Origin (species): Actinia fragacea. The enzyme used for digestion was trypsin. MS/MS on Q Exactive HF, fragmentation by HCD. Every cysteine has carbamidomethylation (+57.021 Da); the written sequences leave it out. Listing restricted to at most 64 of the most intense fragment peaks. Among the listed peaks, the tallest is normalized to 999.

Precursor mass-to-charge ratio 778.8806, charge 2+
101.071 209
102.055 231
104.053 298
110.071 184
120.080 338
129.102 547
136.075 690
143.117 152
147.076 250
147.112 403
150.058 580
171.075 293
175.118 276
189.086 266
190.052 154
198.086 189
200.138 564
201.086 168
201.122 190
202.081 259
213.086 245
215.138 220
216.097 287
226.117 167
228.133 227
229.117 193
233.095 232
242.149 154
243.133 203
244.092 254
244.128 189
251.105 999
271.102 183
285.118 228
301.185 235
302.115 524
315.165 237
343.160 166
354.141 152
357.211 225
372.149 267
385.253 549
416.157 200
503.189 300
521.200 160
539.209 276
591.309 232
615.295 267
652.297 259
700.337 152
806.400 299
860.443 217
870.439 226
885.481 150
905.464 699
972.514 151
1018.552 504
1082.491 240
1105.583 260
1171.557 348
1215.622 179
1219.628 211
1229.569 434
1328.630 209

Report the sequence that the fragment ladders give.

For the precursor at m/z 778.8806 in charge state 2+, the neutral mass is 1555.747 Da.

For the y series, read from the C-terminus and start from water plus a proton (19.018):
y1 150.058: +131.040 = M
y2 251.105: +101.047 = T
y ion 539.209: +288.104 = a gap that fits C(+57.02) + Q (order open)
y ion 652.297: +113.088 = L/I
What is left from the last y ion to MH+: 904.46 = an unread stretch

b series, reading in from the N-terminus, initial value a proton (1.007):
b2 244.128: +243.121 = a gap that fits D + K, or G + W, or R + S (order open)
b3 357.211: +113.083 = L/I
b5 591.309: +234.098 = a gap that fits A + Y, or F + S, or H + P (order open)
b7 806.400: +215.091 = a gap that fits N + T, or Q + S (order open)
b8 905.464: +99.064 = V
b9 1018.552: +113.088 = L/I
b10 1105.583: +87.031 = S
b ion 1219.628: +114.045 = perhaps N, or G + G
From: last b ion; to: whole peptide (MH+ - H2O); difference: 319.12 = an unread stretch

Joining the ladders at b 1219.628 and y 251.105: 87.03 = S

Reading, N- to C-terminus: [gap 243.121]L[gap 234.098][gap 215.091]VLS[gap 114.045]STM (unresolved stretches are given as masses). Any L could be I.

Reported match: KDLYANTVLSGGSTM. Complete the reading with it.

243.121: KD, 243.122 by calculation
234.098: YA, 234.100 by calculation
215.091: NT, 215.091 by calculation
114.045: GG, 114.043 by calculation
Peptide mass: 1555.755 Da (calculated).

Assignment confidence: confident
Peak labels: 104.053 [Imm-M], 136.075 [Imm-Y], 150.058 [y1], 202.081 [internal SGG], 226.117 [b2-H2O], 233.095 [y2-H2O], 244.128 [b2], 251.105 [y2], 315.165 [internal NTV], 357.211 [b3], 521.200 [y6-H2O], 539.209 [y6], 591.309 [b5], 652.297 [y7], 806.400 [b7], 905.464 [b8], 1018.552 [b9], 1105.583 [b10], 1219.628 [b12]